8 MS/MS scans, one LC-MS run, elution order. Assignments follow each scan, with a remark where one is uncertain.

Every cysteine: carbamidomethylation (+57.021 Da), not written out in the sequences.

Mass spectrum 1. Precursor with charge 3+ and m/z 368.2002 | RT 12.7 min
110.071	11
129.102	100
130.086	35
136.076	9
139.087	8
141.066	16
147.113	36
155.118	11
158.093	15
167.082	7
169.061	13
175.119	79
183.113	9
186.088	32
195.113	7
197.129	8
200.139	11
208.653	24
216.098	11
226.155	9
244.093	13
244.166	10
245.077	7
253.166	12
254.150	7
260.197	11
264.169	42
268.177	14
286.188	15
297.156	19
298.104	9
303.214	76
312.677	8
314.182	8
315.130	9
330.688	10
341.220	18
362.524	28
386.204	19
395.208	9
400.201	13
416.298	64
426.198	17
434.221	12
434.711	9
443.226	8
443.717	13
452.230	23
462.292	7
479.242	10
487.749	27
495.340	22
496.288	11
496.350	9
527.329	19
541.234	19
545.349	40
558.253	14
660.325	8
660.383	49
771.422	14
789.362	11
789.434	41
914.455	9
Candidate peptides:
1) KANEDELKR (99%)
Calculated monoisotopic mass: 1101.5778 Da
What each peak is:
110.071	11 <n/a>
129.102	100 <n/a>
130.086	35 <n/a>
136.076	9 <n/a>
139.087	8 <n/a>
141.066	16 <n/a>
147.113	36 <n/a>
155.118	11 <n/a>
158.093	15 <y1-NH3>
167.082	7 <n/a>
169.061	13 <n/a>
175.119	79 <y1>
183.113	9 <b2-NH3>
186.088	32 <int. AN>
195.113	7 <n/a>
197.129	8 <n/a>
200.139	11 <b2>
208.653	24 <y3++>
216.098	11 <int. NE-CO>
226.155	9 <n/a>
244.093	13 <int. NE>
244.166	10 <n/a>
245.077	7 <int. ED>
253.166	12 <n/a>
254.150	7 <n/a>
260.197	11 <n/a>
264.169	42 <y4-H2O++>
268.177	14 <n/a>
286.188	15 <a3>
297.156	19 <b3-NH3>
298.104	9 <n/a>
303.214	76 <y2>
312.677	8 <n/a>
314.182	8 <b3>
315.130	9 <int. ANE>
330.688	10 <y5++>
341.220	18 <n/a>
362.524	28 <prec-NH3+++>
386.204	19 <y6-H2O++>
395.208	9 <y6++>
400.201	13 <n/a>
416.298	64 <y3>
426.198	17 <b4-NH3>
434.221	12 <n/a>
434.711	9 <n/a>
443.226	8 <b4>
443.717	13 <y7-NH3++>
452.230	23 <y7++>
462.292	7 <n/a>
479.242	10 <n/a>
487.749	27 <y8++>
495.340	22 <n/a>
496.288	11 <n/a>
496.350	9 <n/a>
527.329	19 <y4-H2O>
541.234	19 <n/a>
545.349	40 <n/a>
558.253	14 <b5>
660.325	8 <n/a>
660.383	49 <n/a>
771.422	14 <n/a>
789.362	11 <n/a>
789.434	41 <n/a>
914.455	9 <n/a>

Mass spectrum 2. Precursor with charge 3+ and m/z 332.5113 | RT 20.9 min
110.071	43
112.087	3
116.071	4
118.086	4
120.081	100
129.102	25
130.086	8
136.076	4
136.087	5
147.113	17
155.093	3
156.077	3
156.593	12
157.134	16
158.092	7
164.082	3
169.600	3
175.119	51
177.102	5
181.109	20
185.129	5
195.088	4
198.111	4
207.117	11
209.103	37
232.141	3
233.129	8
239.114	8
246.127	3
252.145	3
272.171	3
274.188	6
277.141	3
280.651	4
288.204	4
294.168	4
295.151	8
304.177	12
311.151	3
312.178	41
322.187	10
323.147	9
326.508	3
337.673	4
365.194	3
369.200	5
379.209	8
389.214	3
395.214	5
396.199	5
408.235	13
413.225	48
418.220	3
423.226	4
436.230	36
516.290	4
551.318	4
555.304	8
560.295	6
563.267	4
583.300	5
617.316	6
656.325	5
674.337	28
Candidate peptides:
1) HALGGFTHR (99%)
Calculated monoisotopic mass: 994.5097 Da
What each peak is:
110.071	43 <H immonium>
112.087	3 <R-NH3 immonium>
116.071	4 <n/a>
118.086	4 <n/a>
120.081	100 <F immonium>
129.102	25 <n/a>
130.086	8 <n/a>
136.076	4 <n/a>
136.087	5 <n/a>
147.113	17 <n/a>
155.093	3 <n/a>
156.077	3 <n/a>
156.593	12 <y2++>
157.134	16 <int. AL-CO>
158.092	7 <y1-NH3>
164.082	3 <n/a>
169.600	3 <n/a>
175.119	51 <y1>
177.102	5 <n/a>
181.109	20 <a2>
185.129	5 <int. AL>
195.088	4 <n/a>
198.111	4 <y3-H2O++>
207.117	11 <y3++>
209.103	37 <b2>
232.141	3 <n/a>
233.129	8 <n/a>
239.114	8 <int. TH>
246.127	3 <n/a>
252.145	3 <n/a>
272.171	3 <n/a>
274.188	6 <n/a>
277.141	3 <n/a>
280.651	4 <y4++>
288.204	4 <n/a>
294.168	4 <y2-H2O>
295.151	8 <y2-NH3>
304.177	12 <b3-H2O>
311.151	3 <n/a>
312.178	41 <y2>
322.187	10 <b3>
323.147	9 <n/a>
326.508	3 <prec-H2O+++>
337.673	4 <y6++>
365.194	3 <n/a>
369.200	5 <n/a>
379.209	8 <b4>
389.214	3 <n/a>
395.214	5 <y3-H2O>
396.199	5 <y3-NH3>
408.235	13 <a5>
413.225	48 <y3>
418.220	3 <b5-H2O>
423.226	4 <n/a>
436.230	36 <b5>
516.290	4 <n/a>
551.318	4 <n/a>
555.304	8 <a6>
560.295	6 <y4>
563.267	4 <n/a>
583.300	5 <b6>
617.316	6 <y5>
656.325	5 <y6-H2O>
674.337	28 <y6>

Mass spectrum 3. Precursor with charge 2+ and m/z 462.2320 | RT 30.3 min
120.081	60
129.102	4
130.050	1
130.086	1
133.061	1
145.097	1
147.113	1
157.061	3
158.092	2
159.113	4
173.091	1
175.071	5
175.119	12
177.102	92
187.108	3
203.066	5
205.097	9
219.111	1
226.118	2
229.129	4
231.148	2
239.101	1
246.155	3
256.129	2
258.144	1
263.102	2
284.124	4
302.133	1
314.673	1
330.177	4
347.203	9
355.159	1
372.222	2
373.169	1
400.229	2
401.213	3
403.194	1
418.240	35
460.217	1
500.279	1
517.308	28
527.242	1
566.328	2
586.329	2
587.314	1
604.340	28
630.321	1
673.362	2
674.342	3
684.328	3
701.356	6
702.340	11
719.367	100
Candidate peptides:
1) GFN[+0.9840]SVATAR (99%)
Calculated monoisotopic mass: 922.4508 Da
What each peak is:
120.081	60 <F immonium>
129.102	4 <n/a>
130.050	1 <n/a>
130.086	1 <n/a>
133.061	1 <n/a>
145.097	1 <int. AT-CO>
147.113	1 <n/a>
157.061	3 <n/a>
158.092	2 <y1-NH3>
159.113	4 <int. SV-CO>
173.091	1 <int. AT>
175.071	5 <int. N[+0.9840]S-CO>
175.119	12 <y1>
177.102	92 <a2>
187.108	3 <int. SV>
203.066	5 <int. N[+0.9840]S>
205.097	9 <b2>
219.111	1 <n/a>
226.118	2 <n/a>
229.129	4 <y2-NH3>
231.148	2 <n/a>
239.101	1 <n/a>
246.155	3 <y2>
256.129	2 <n/a>
258.144	1 <int. SVA>
263.102	2 <int. FN[+0.9840]>
284.124	4 <int. N[+0.9840]SV-H2O>
302.133	1 <int. N[+0.9840]SV>
314.673	1 <n/a>
330.177	4 <y3-NH3>
347.203	9 <y3>
355.159	1 <n/a>
372.222	2 <n/a>
373.169	1 <int. N[+0.9840]SVA>
400.229	2 <y4-H2O>
401.213	3 <y4-NH3>
403.194	1 <n/a>
418.240	35 <y4>
460.217	1 <n/a>
500.279	1 <y5-NH3>
517.308	28 <y5>
527.242	1 <n/a>
566.328	2 <n/a>
586.329	2 <y6-H2O>
587.314	1 <y6-NH3>
604.340	28 <y6>
630.321	1 <n/a>
673.362	2 <n/a>
674.342	3 <n/a>
684.328	3 <n/a>
701.356	6 <y7-H2O>
702.340	11 <y7-NH3>
719.367	100 <y7>

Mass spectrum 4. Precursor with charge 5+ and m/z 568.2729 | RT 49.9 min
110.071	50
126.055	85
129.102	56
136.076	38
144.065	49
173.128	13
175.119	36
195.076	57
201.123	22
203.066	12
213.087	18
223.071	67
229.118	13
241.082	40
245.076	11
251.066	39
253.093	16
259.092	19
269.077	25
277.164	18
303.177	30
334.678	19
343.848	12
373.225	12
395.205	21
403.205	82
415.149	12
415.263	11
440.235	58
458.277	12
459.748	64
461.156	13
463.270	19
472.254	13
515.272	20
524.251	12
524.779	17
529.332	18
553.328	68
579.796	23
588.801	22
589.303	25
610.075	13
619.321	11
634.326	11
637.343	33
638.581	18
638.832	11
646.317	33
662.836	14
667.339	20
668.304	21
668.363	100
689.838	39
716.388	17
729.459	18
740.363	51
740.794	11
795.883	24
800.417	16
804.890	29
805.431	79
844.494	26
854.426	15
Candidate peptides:
1) [+42.0106]-EDDSIRPFKVETSDEEIHDLHQR (90%)
Calculated monoisotopic mass: 2836.3264 Da
What each peak is:
110.071	50 <H immonium>
126.055	85 <n/a>
129.102	56 <n/a>
136.076	38 <n/a>
144.065	49 <a1>
173.128	13 <n/a>
175.119	36 <y1>
195.076	57 <n/a>
201.123	22 <n/a>
203.066	12 <n/a>
213.087	18 <n/a>
223.071	67 <n/a>
229.118	13 <n/a>
241.082	40 <n/a>
245.076	11 <n/a>
251.066	39 <n/a>
253.093	16 <n/a>
259.092	19 <a2>
269.077	25 <b2-H2O>
277.164	18 <y4++>
303.177	30 <y2>
334.678	19 <y5++>
343.848	12 <n/a>
373.225	12 <int. PFK>
395.205	21 <n/a>
403.205	82 <y6++>
415.149	12 <n/a>
415.263	11 <n/a>
440.235	58 <y3>
458.277	12 <n/a>
459.748	64 <y7++>
461.156	13 <n/a>
463.270	19 <n/a>
472.254	13 <int. DSIR>
515.272	20 <y8-H2O++>
524.251	12 <n/a>
524.779	17 <n/a>
529.332	18 <n/a>
553.328	68 <y4>
579.796	23 <y9-H2O++>
588.801	22 <y9++>
589.303	25 <y9++ M+1>
610.075	13 <n/a>
619.321	11 <n/a>
634.326	11 <n/a>
637.343	33 <n/a>
638.581	18 <n/a>
638.832	11 <n/a>
646.317	33 <y10++>
662.836	14 <n/a>
667.339	20 <n/a>
668.304	21 <n/a>
668.363	100 <n/a>
689.838	39 <n/a>
716.388	17 <n/a>
729.459	18 <n/a>
740.363	51 <n/a>
740.794	11 <n/a>
795.883	24 <n/a>
800.417	16 <n/a>
804.890	29 <n/a>
805.431	79 <n/a>
844.494	26 <n/a>
854.426	15 <n/a>

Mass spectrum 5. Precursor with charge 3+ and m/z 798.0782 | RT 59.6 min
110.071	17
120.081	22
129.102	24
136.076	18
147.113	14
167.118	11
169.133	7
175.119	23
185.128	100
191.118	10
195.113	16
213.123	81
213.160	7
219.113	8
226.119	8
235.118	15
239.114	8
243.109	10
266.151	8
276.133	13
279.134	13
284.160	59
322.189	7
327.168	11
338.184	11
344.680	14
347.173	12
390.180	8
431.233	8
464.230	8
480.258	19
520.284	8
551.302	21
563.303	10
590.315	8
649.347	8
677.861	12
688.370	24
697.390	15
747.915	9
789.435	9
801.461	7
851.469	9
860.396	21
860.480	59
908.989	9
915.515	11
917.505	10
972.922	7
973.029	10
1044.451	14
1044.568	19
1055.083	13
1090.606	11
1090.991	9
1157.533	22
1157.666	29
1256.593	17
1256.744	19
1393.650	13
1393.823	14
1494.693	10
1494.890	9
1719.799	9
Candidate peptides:
1) [+42.0106]-AVAFQNPQTHVIENLHAAAYR (90%)
Calculated monoisotopic mass: 2391.2084 Da
What each peak is:
110.071	17 <H immonium>
120.081	22 <F immonium>
129.102	24 <n/a>
136.076	18 <Y immonium>
147.113	14 <n/a>
167.118	11 <n/a>
169.133	7 <n/a>
175.119	23 <y1>
185.128	100 <a2>
191.118	10 <int. AF-CO>
195.113	16 <b2-H2O>
213.123	81 <b2>
213.160	7 <int. VI>
219.113	8 <int. AF>
226.119	8 <int. PQ>
235.118	15 <n/a>
239.114	8 <int. TH>
243.109	10 <int. QN>
266.151	8 <b3-H2O>
276.133	13 <int. FQ>
279.134	13 <n/a>
284.160	59 <b3>
322.189	7 <int. LHA>
327.168	11 <int. PQT>
338.184	11 <y2>
344.680	14 <y6++>
347.173	12 <int. AFQ>
390.180	8 <int. FQN>
431.233	8 <b4>
464.230	8 <n/a>
480.258	19 <y4>
520.284	8 <n/a>
551.302	21 <y5>
563.303	10 <n/a>
590.315	8 <n/a>
649.347	8 <n/a>
677.861	12 <n/a>
688.370	24 <y12-H2O++>
697.390	15 <n/a>
747.915	9 <n/a>
789.435	9 <n/a>
801.461	7 <n/a>
851.469	9 <n/a>
860.396	21 <n/a>
860.480	59 <n/a>
908.989	9 <n/a>
915.515	11 <n/a>
917.505	10 <n/a>
972.922	7 <n/a>
973.029	10 <n/a>
1044.451	14 <n/a>
1044.568	19 <n/a>
1055.083	13 <n/a>
1090.606	11 <n/a>
1090.991	9 <n/a>
1157.533	22 <n/a>
1157.666	29 <n/a>
1256.593	17 <n/a>
1256.744	19 <n/a>
1393.650	13 <n/a>
1393.823	14 <n/a>
1494.693	10 <n/a>
1494.890	9 <n/a>
1719.799	9 <n/a>

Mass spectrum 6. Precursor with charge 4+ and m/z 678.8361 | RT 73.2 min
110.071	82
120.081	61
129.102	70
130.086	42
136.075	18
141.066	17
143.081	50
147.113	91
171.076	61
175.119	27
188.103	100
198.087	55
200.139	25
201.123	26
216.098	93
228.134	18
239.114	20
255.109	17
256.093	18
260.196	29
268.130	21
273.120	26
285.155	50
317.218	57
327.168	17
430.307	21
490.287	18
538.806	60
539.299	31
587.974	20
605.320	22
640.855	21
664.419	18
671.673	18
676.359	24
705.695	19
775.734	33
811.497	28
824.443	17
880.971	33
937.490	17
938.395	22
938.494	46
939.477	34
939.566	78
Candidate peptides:
1) NTGVQVTHN[+0.9840]HVEDGFHGAFSFLGLK (50%)
2) NTGVQ[+0.9840]VTHNHVEDGFHGAFSFLGLK (35%)
3) NTGVQVTHNHVEDGFHGAFSFLGLK selected as M+1 (5%)
What each peak is, assuming the first:
110.071	82 <H immonium>
120.081	61 <F immonium>
129.102	70 <y1-H2O>
130.086	42 <y1-NH3>
136.075	18 <n/a>
141.066	17 <n/a>
143.081	50 <n/a>
147.113	91 <y1>
171.076	61 <n/a>
175.119	27 <n/a>
188.103	100 <a2>
198.087	55 <b2-H2O>
200.139	25 <int. VQ-CO>
201.123	26 <int. VT>
216.098	93 <b2>
228.134	18 <int. VQ>
239.114	20 <int. TH>
255.109	17 <b3-H2O>
256.093	18 <b3-NH3>
260.196	29 <y2>
268.130	21 <n/a>
273.120	26 <b3>
285.155	50 <int. GVQ>
317.218	57 <y3>
327.168	17 <n/a>
430.307	21 <y4>
490.287	18 <n/a>
538.806	60 <y10++>
539.299	31 <n/a>
587.974	20 <n/a>
605.320	22 <n/a>
640.855	21 <n/a>
664.419	18 <n/a>
671.673	18 <n/a>
676.359	24 <n/a>
705.695	19 <n/a>
775.734	33 <n/a>
811.497	28 <n/a>
824.443	17 <n/a>
880.971	33 <n/a>
937.490	17 <n/a>
938.395	22 <n/a>
938.494	46 <n/a>
939.477	34 <n/a>
939.566	78 <n/a>

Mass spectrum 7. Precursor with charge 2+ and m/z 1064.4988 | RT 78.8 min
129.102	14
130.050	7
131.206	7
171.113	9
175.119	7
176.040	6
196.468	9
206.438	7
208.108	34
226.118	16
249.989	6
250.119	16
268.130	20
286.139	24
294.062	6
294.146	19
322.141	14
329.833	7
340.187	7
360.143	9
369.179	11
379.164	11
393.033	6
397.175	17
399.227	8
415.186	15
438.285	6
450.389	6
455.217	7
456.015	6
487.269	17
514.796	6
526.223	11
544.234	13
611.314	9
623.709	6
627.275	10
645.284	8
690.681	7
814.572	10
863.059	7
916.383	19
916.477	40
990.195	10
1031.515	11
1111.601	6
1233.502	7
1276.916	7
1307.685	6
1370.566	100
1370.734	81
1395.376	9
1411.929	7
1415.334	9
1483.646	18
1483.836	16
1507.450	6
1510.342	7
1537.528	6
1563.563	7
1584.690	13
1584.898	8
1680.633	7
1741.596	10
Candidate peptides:
1) [+42.0106]-DKEETLPLEDGWWGPGTR (90%)
Calculated monoisotopic mass: 2126.9909 Da
What each peak is:
129.102	14 <n/a>
130.050	7 <a1>
131.206	7 <n/a>
171.113	9 <n/a>
175.119	7 <y1>
176.040	6 <n/a>
196.468	9 <n/a>
206.438	7 <n/a>
208.108	34 <n/a>
226.118	16 <n/a>
249.989	6 <n/a>
250.119	16 <n/a>
268.130	20 <b2-H2O>
286.139	24 <b2>
294.062	6 <n/a>
294.146	19 <n/a>
322.141	14 <n/a>
329.833	7 <n/a>
340.187	7 <n/a>
360.143	9 <n/a>
369.179	11 <n/a>
379.164	11 <n/a>
393.033	6 <n/a>
397.175	17 <b3-H2O>
399.227	8 <n/a>
415.186	15 <b3>
438.285	6 <n/a>
450.389	6 <n/a>
455.217	7 <n/a>
456.015	6 <n/a>
487.269	17 <y5>
514.796	6 <n/a>
526.223	11 <b4-H2O>
544.234	13 <b4>
611.314	9 <n/a>
623.709	6 <n/a>
627.275	10 <b5-H2O>
645.284	8 <b5>
690.681	7 <n/a>
814.572	10 <n/a>
863.059	7 <n/a>
916.383	19 <n/a>
916.477	40 <n/a>
990.195	10 <n/a>
1031.515	11 <n/a>
1111.601	6 <n/a>
1233.502	7 <n/a>
1276.916	7 <n/a>
1307.685	6 <n/a>
1370.566	100 <n/a>
1370.734	81 <n/a>
1395.376	9 <n/a>
1411.929	7 <n/a>
1415.334	9 <n/a>
1483.646	18 <n/a>
1483.836	16 <n/a>
1507.450	6 <n/a>
1510.342	7 <n/a>
1537.528	6 <n/a>
1563.563	7 <n/a>
1584.690	13 <n/a>
1584.898	8 <n/a>
1680.633	7 <n/a>
1741.596	10 <n/a>

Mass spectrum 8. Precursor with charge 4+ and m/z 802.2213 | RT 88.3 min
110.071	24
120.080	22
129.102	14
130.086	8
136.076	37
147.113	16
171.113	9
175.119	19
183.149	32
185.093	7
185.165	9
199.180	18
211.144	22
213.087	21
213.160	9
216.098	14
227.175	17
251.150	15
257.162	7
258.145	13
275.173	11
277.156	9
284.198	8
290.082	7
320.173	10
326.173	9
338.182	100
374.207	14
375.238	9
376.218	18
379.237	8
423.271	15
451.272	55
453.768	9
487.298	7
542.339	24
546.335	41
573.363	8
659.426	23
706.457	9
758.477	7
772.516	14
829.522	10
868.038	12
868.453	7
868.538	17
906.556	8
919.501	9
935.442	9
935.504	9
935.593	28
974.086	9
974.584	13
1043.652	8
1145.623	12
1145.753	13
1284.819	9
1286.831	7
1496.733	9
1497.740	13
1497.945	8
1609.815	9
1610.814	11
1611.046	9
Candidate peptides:
1) SLHLPPLAPGFLHLLQPDLPIYLLGLTQK selected as M+1 (60%)
What each peak is:
110.071	24 <H immonium>
120.080	22 <F immonium>
129.102	14 <y1-H2O>
130.086	8 <y1-NH3>
136.076	37 <Y immonium>
147.113	16 <y1>
171.113	9 <n/a>
175.119	19 <n/a>
183.149	32 <n/a>
185.093	7 <n/a>
185.165	9 <n/a>
199.180	18 <n/a>
211.144	22 <n/a>
213.087	21 <n/a>
213.160	9 <n/a>
216.098	14 <n/a>
227.175	17 <n/a>
251.150	15 <n/a>
257.162	7 <y2-H2O>
258.145	13 <y2-NH3>
275.173	11 <y2>
277.156	9 <n/a>
284.198	8 <int. LLG>
290.082	7 <n/a>
320.173	10 <b3-H2O>
326.173	9 <int. PDL>
338.182	100 <b3>
374.207	14 <int. PIY>
375.238	9 <n/a>
376.218	18 <y3>
379.237	8 <int. PPLA>
423.271	15 <a4>
451.272	55 <b4>
453.768	9 <n/a>
487.298	7 <n/a>
542.339	24 <n/a>
546.335	41 <y5>
573.363	8 <n/a>
659.426	23 <n/a>
706.457	9 <n/a>
758.477	7 <n/a>
772.516	14 <n/a>
829.522	10 <n/a>
868.038	12 <n/a>
868.453	7 <n/a>
868.538	17 <n/a>
906.556	8 <n/a>
919.501	9 <n/a>
935.442	9 <n/a>
935.504	9 <n/a>
935.593	28 <n/a>
974.086	9 <n/a>
974.584	13 <n/a>
1043.652	8 <n/a>
1145.623	12 <n/a>
1145.753	13 <n/a>
1284.819	9 <n/a>
1286.831	7 <n/a>
1496.733	9 <n/a>
1497.740	13 <n/a>
1497.945	8 <n/a>
1609.815	9 <n/a>
1610.814	11 <n/a>
1611.046	9 <n/a>

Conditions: Sample from Homo sapiens. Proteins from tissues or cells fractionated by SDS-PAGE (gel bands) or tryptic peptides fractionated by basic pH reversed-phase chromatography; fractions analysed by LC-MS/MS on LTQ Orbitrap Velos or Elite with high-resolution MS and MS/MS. Sample conditions: clinical group: histologically normal; time: adult; material: adrenal gland; extract: SDS-PAGE gel protein fractionation; method: gel fractionation, LTQ Orbitrap Elite; fraction: 15. Peptides were produced with trypsin as the protease. Ion dissociation was performed by HCD.